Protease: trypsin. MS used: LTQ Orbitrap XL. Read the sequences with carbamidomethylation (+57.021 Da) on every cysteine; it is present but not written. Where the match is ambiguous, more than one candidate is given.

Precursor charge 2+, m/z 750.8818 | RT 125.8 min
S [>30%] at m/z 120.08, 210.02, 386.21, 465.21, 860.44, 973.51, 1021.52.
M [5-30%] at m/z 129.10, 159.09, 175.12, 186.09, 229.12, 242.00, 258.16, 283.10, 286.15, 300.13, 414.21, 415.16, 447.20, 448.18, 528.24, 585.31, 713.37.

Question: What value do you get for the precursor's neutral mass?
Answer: With 1.00728 as the proton mass, (m/z − 1.00728) × 2 = 1499.749 Da.

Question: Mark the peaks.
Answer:
ion	m/z
imm F	120.08
y1	175.12
b2	186.09
int. DL	229.12
b3-NH3	283.10
b3	300.13
y4	386.21
b4	415.16
b5	528.24
y6	585.31
y7	713.37
y8	860.44
y9	973.51

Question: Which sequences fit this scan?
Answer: NANDLIFQAQPGGR
P(correct): 99%

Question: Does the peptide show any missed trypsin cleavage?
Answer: Count: 0.

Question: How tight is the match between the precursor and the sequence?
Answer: theoretical_mz=750.8813; error=+0.6 ppm.